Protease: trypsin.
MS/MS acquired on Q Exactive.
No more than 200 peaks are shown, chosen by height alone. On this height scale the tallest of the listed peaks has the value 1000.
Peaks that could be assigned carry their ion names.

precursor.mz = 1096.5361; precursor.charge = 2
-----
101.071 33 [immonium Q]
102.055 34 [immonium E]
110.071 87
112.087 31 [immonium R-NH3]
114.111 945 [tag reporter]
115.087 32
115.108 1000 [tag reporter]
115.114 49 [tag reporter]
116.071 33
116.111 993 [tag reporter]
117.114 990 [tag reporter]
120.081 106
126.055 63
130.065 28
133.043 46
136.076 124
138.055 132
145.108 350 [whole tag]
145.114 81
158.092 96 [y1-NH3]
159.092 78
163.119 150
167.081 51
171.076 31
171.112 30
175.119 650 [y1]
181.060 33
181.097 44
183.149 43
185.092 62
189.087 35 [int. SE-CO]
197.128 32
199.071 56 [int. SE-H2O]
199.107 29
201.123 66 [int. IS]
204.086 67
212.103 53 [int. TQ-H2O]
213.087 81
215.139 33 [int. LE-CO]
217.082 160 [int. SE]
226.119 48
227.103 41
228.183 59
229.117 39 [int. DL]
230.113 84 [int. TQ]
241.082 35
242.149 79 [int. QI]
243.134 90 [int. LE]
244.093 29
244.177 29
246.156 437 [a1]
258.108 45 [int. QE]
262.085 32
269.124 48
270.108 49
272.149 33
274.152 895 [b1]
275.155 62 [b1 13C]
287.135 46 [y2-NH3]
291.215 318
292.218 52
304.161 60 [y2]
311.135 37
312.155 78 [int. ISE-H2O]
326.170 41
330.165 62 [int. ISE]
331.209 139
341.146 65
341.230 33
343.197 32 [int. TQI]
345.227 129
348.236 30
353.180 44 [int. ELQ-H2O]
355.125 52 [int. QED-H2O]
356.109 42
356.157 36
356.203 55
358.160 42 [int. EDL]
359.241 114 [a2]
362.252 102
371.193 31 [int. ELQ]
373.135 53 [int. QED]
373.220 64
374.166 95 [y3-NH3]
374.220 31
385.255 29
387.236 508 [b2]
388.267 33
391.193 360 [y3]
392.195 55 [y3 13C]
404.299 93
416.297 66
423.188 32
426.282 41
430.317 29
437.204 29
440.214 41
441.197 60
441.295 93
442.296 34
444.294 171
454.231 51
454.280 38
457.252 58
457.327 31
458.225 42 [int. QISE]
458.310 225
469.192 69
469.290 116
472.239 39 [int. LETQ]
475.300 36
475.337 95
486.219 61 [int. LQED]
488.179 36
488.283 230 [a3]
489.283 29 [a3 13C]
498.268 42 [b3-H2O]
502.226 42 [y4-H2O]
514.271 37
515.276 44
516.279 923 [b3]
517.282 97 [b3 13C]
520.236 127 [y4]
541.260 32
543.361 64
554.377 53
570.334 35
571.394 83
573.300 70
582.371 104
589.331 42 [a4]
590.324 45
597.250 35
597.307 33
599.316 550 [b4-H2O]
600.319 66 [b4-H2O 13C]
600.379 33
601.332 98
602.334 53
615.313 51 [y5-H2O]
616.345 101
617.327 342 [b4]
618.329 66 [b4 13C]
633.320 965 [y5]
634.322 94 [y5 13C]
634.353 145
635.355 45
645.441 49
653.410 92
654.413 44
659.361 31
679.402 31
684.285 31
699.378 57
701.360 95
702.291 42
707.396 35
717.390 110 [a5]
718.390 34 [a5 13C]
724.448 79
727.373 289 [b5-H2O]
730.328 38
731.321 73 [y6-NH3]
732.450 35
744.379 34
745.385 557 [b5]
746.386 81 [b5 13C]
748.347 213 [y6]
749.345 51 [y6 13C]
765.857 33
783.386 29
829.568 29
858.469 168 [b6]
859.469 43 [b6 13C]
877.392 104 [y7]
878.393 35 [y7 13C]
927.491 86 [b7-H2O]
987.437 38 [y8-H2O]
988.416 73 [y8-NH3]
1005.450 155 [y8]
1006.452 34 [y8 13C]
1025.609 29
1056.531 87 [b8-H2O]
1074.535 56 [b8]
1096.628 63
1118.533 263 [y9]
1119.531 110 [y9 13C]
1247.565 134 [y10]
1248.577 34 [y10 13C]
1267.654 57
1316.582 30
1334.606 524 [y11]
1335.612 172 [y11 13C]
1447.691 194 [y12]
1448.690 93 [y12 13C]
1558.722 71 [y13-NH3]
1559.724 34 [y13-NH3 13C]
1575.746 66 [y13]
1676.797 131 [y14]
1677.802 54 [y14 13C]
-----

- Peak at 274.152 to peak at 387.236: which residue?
  Observed difference: 113.084. Matching residue: leucine or isoleucine (L/I). Residue mass: 113.084.

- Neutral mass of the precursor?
  A neutral mass of 2191.058 Da follows from (m/z − 1.00728) × 2.

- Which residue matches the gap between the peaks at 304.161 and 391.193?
  That is a gap of 87.032, so it matches serine (S) (residue mass 87.032).

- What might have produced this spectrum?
  (itraq4)-ELETQISELQEDLESER
Match confidence: secure, 99%